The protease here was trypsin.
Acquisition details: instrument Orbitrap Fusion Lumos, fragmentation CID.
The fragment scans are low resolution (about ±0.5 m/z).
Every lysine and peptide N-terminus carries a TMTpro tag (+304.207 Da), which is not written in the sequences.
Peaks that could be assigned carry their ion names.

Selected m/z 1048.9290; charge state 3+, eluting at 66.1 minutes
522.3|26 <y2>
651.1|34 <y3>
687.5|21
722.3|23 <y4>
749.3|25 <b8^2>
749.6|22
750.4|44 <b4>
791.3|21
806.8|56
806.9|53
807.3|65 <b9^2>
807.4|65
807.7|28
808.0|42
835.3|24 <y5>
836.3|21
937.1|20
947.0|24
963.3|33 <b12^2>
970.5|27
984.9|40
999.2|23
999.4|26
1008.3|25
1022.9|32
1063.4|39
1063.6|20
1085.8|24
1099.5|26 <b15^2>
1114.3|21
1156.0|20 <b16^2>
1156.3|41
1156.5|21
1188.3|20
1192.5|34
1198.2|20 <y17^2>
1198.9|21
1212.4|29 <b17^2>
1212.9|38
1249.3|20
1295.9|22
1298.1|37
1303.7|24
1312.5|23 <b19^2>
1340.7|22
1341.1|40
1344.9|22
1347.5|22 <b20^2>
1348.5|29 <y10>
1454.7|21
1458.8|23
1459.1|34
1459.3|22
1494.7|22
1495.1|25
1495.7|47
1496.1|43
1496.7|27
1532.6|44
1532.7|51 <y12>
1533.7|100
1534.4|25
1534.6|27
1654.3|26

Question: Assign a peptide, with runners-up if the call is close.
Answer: GFIQSLKDDPSQSANLLAEAK
Confidence in the match: 99%

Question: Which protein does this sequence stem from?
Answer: Immunoglobulin G-binding protein A (spa, P38507, Staphylococcus aureus), residues 182 to 202.

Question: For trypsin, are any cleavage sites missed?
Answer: Missed sites: 1, after K7.